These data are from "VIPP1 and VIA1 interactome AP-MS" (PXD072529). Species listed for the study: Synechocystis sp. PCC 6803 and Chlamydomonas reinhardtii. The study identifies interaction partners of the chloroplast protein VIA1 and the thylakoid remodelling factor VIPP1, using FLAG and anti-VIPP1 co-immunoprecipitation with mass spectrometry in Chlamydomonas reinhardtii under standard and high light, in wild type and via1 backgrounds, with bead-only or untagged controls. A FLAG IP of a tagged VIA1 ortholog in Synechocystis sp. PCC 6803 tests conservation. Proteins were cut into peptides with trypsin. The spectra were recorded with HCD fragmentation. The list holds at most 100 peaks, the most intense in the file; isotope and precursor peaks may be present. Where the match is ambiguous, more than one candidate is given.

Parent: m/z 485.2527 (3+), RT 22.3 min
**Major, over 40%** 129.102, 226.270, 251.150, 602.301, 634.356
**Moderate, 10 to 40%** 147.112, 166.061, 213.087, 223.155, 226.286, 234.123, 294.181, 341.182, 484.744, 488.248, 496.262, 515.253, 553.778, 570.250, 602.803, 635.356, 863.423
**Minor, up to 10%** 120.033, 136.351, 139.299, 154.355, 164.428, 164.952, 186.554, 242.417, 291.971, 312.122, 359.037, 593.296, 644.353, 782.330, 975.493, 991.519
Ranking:
1. LHPDKGGDPDKFK (confident)
PTMs: none
Formula: C65H100N18O20
Precursor error: +0.1 ppm
Intensity explained: 59%
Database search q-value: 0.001
Protein match: DnaJ-like protein (CHLRE_17g701500v5, A0A2K3CNY6)
Stretches of unproven order: L1-H2, G6-D8, P9-K11
What each peak is:
m/z 147.11: y1
m/z 294.18: y2
m/z 634.36: y5
m/z 863.42: y8
m/z 991.52: y9
m/z 496.26: y9(2+)
m/z 553.78: y10(2+)
m/z 602.30: y11(2+)
m/z 251.15: b2
m/z 129.10: y1-H2O
m/z 593.30: y11-H2O(2+)
m/z 223.16: a2
m/z 213.09: internal-PD
m/z 341.18: internal-PDK
m/z 488.25: internal-PDKF
m/z 570.25: internal-PDKGGD
m/z 602.80: y11(2+) M+1
m/z 635.36: y5 M+1